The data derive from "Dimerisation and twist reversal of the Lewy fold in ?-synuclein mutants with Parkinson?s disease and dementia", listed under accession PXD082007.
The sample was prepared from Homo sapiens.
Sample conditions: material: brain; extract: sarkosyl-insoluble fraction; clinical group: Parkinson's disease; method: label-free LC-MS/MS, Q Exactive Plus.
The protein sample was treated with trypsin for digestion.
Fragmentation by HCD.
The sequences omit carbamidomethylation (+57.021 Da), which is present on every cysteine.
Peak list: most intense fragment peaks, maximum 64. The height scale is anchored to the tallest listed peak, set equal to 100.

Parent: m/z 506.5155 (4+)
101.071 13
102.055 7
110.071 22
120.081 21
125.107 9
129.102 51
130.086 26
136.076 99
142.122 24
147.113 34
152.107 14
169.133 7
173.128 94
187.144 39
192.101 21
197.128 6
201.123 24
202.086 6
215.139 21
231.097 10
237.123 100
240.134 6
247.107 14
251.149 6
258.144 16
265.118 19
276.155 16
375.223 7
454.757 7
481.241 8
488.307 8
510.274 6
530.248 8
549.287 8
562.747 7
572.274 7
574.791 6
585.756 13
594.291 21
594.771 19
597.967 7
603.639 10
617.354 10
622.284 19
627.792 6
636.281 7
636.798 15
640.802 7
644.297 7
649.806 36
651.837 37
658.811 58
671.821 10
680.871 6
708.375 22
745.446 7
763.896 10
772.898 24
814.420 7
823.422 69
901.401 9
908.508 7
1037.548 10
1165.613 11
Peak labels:
147.113  y1
276.155  y2
375.223  y3
488.307  y4
617.354  y5
745.446  y6
908.508  y7
454.757  y7²⁺
1037.548  y8
1165.613  y9
651.837  y10²⁺
708.375  y11²⁺
772.898  y12²⁺
823.422  y13²⁺
549.287  y13³⁺
603.639  y14³⁺
215.139  b2
129.102  y1-H2O
130.086  y1-NH3
258.144  y2-H2O
510.274  y8-H2O²⁺
574.791  y9-NH3²⁺
763.896  y12-H2O²⁺
814.420  y13-H2O²⁺
197.128  b2-H2O
187.144  a2
231.097  internal TE
237.123  internal TY-CO
247.107  internal TY-H2O
251.149  internal IH
265.118  internal TY
481.241  internal TEIH
101.071  immonium Q
102.055  immonium E
110.071  immonium H
136.076  immonium Y
Interpretation: LTYTEIHQEYKELVEK
Assignment confidence: confident
Calculated mass: 2022.0310 Da; Precursor error: +0.9 ppm; Matched intensity: 61%; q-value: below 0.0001; From protein: Cilia- and flagella-associated protein 36 (CFAP36, Q96G28); Location: 48-63; Taxon: Homo sapiens; Observed mass: 2022.033 Da